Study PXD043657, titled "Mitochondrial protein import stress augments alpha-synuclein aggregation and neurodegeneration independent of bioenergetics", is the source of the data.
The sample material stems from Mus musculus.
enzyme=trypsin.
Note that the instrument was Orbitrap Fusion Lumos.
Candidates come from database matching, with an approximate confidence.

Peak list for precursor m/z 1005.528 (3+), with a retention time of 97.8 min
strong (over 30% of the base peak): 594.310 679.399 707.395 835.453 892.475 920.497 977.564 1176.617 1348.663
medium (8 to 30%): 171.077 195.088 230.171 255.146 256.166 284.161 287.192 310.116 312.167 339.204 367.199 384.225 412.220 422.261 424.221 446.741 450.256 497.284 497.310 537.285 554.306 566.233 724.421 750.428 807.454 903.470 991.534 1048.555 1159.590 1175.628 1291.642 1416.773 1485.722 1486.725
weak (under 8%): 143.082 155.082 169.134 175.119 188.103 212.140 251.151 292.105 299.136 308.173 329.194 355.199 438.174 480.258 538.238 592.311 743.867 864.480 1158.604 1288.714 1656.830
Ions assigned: y1 175.119; y3 329.194; y5 497.284; y6 554.306; y8 750.428; y9 807.454; y10 920.497; y11 991.534; y12 1048.555; y13 1176.617; y14 1291.642; y15 1348.663; y16 1485.722; b1 287.192; b2 450.256; b3 537.285; b4 594.310; b5 707.395; b6 835.453; b7 892.475; b10 1175.628; b11 1288.714; b13 1416.773; y2-NH3 255.146; y3-NH3 312.167; y5-NH3 480.258; y10-NH3 903.470; y13-NH3 1159.590; b10-NH3 1158.604; a2 422.261; a5 679.399; a7 864.480; internal P[+15.9949]G-CO 143.082; internal GP 155.082; internal P[+15.9949]G 171.077; internal HG 195.088; internal LH 251.151; internal GLP[+15.9949] 284.161; internal GAP[+15.9949]G 299.136; internal GLH 308.173; internal HGD 310.116; internal P[+15.9949]GLA 355.199; internal P[+15.9949]GPV 367.199; internal QGLP[+15.9949] 412.220; internal P[+15.9949]GPVG 424.221; internal HGDQ 438.174; tag ion 230.171; y16 M+1 1486.725
Putative IDs:
1. [+229.1629]-GYSGLQGLP[+15.9949]GLAGLHGDQGAP[+15.9949]GPVGPAGPR (more likely than not)